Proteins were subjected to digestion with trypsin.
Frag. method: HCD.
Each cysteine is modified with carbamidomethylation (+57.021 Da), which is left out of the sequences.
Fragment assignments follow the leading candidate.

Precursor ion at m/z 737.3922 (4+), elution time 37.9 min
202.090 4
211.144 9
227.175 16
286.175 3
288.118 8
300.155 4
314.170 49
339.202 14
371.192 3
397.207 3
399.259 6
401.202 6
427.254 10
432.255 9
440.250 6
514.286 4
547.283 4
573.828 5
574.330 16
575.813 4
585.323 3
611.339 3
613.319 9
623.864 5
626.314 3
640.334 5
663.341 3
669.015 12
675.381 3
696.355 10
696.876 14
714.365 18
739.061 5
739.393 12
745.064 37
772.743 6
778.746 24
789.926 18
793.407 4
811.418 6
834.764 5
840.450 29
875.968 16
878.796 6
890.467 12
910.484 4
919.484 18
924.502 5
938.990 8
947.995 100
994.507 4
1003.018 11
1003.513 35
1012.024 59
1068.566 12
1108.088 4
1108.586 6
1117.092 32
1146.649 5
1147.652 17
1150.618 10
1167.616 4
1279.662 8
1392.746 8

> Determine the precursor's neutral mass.
2945.540 Da, i.e. (m/z − 1.00728) × 4.

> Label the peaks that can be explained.
432.255 y3, 547.283 y4, 675.381 y5, 890.467 y7, 1150.618 y9, 575.813 y9^2, 1279.662 y10, 640.334 y10^2, 1392.746 y11, 696.876 y11^2, 789.926 y13^2, 840.450 y14^2, 875.968 y15^2, 919.484 y16^2, 947.995 y17^2, 1012.024 y18^2, 1068.566 y19^2, 1117.092 y20^2, 745.064 y20^3, 1167.616 y21^2, 778.746 y21^3, 314.170 b3, 427.254 b4, 613.319 b6, 714.365 b7, 811.418 b8, 924.502 b9, 910.484 y16-H2O^2, 938.990 y17-H2O^2, 1003.018 y18-H2O^2, 1003.513 y18-NH3^2, 1108.088 y20-H2O^2, 1108.586 y20-NH3^2, 696.355 b7-H2O, 793.407 b8-H2O, 286.175 a3, 399.259 a4, 585.323 a6, 211.144 int. PI, 227.175 int. LL, 288.118 int. GET, 300.155 int. LGE, 339.202 int. PIQ, 401.202 int. LGET, 440.250 int. TPIQ

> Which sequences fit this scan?
AELLGETPIQGSATSVLEFLSQKDKER
How sure: high
Other possibilities: none

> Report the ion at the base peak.
m/z 947.995 is y17^2: the last 17 residues (GSATSVLEFLSQKDKER), charge 2+.

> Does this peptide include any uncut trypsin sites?
Missed after K23 and K25; count 2.

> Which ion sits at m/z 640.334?
Ion: y10^2. m/z: 640.334. Corresponds to the last 10 residues (EFLSQKDKER), charge 2+.